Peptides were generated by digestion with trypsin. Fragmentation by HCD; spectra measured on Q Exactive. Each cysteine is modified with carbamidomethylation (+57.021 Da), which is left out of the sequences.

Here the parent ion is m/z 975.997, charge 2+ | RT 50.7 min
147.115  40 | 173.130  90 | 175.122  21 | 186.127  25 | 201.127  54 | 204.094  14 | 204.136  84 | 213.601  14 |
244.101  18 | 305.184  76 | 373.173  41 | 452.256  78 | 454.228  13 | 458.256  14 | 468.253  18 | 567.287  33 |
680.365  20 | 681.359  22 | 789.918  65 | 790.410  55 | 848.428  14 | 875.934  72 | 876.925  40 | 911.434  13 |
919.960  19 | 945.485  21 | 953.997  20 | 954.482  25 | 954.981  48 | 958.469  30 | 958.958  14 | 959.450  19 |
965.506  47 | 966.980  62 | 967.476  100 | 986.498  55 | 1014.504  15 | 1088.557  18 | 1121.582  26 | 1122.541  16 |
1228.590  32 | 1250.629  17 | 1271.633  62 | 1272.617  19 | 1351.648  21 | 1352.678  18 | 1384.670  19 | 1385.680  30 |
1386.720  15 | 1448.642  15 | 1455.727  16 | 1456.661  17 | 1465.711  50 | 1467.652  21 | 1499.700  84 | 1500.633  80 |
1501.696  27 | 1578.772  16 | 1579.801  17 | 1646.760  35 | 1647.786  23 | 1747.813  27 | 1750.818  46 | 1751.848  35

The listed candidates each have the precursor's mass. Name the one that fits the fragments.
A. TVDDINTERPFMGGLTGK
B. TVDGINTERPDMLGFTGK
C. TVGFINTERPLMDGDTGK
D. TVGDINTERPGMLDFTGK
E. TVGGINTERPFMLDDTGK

Best fit: D
Matched b and y fragment ions: 8 for A, 17 for B, 9 for C, 20 for D and 8 for E.

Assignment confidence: very strong, 99%
Peaks accounted for: y(1) at 147.115; y(2) at 204.136; y(3) at 305.184; y(4) at 452.256; y(5) at 567.287; y(6) at 680.365; y(10) at 1121.582; y(11) at 1250.629; y(12) at 1351.648; y(13) at 1465.711; y(14) at 1578.772; y(14)^2 at 789.918; y(16) at 1750.818; y(16)^2 at 875.934; b(2) at 201.127; b(4) at 373.173; b(9) at 986.498; b(12) at 1271.633; b(13) at 1384.670; b(14) at 1499.700; b(15) at 1646.760; b(16) at 1747.813; b(5)-H2O at 468.253; b(11)-H2O at 1122.541; a(2) at 173.130; parent-H2O^2 at 966.980; parent-NH3^2 at 967.476; b(13) isotope at 1385.680